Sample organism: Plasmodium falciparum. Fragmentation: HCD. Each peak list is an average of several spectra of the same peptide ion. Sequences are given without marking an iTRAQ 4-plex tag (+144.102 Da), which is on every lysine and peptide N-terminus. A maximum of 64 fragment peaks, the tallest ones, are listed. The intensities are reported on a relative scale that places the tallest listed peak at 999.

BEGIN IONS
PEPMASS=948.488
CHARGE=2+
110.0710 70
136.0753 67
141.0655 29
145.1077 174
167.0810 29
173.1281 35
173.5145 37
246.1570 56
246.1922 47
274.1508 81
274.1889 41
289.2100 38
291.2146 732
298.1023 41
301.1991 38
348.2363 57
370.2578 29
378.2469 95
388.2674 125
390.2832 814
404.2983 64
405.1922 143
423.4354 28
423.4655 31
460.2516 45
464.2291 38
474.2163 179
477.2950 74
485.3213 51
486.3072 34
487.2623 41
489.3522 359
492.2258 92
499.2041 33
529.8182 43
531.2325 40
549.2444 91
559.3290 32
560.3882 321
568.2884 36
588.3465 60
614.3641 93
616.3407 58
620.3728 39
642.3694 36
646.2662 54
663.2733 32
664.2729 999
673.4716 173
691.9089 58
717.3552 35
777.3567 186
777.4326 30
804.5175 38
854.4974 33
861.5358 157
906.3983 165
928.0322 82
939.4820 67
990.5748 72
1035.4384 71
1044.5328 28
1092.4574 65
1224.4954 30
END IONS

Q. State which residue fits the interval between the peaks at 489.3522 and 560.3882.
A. Between the peaks lies a gap of 71.0360, matching alanine (A), for which the residue mass is 71.0371.

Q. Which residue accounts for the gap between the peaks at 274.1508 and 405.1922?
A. gap=131.0414; residue=methionine (M); residue mass=131.0405

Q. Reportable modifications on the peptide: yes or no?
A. None to report.

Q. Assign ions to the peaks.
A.
145.1077 tag ion
246.1570 a1
274.1508 b1
274.1889 y1-NH3
291.2146 y1
390.2832 y2
405.1922 b2
464.2291 a3
474.2163 b3-H2O
489.3522 y3
492.2258 b3
531.2325 b4-H2O
549.2444 b4
560.3882 y4
646.2662 b5-H2O
664.2729 b5
673.4716 y5
777.3567 b6
804.5175 y6
861.5358 y7
906.3983 b7
939.4820 parent-H2O 2+
990.5748 y8
1035.4384 b8
1092.4574 b9

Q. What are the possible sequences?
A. EMSGDLEEGMLAVVK
Confidence: 99%

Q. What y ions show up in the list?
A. y1, y2, y3, y4, y5, y6, y7 and y8.

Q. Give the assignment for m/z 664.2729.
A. Ion: b5. m/z: 664.2729. Corresponds to the first 5 residues (EMSGD), charge 1+.